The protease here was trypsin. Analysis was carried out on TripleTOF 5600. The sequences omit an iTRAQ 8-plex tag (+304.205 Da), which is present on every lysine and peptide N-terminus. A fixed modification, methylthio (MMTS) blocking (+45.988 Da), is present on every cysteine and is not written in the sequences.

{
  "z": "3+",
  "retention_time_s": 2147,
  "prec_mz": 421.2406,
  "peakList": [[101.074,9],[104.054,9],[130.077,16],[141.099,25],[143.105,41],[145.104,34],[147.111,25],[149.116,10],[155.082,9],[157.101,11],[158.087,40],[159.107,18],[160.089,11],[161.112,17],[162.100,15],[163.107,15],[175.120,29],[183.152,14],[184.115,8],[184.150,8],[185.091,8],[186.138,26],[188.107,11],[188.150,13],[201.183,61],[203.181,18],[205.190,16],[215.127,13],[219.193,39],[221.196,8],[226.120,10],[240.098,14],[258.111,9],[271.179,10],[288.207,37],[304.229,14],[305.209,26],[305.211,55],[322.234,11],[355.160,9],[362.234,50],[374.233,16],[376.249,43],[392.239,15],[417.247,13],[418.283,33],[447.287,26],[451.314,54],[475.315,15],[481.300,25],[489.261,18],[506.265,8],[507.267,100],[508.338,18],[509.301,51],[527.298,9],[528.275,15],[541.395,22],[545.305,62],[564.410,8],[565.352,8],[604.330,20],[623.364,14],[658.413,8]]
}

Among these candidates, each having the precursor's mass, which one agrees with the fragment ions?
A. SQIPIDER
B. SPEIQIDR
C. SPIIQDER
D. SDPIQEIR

Select D (SDPIQEIR). Matching b and y ions: 2 for A, 2 for B, 2 for C and 7 for D.

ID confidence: secure, 99%
Assigned peaks: 175.120 (y1), 271.179 (y2-NH3), 288.207 (y2), 392.239 (b1), 417.247 (y3), 489.261 (b2-H2O), 507.267 (b2), 527.298 (y4-H2O), 528.275 (y4-NH3), 545.305 (y4), 604.330 (b3)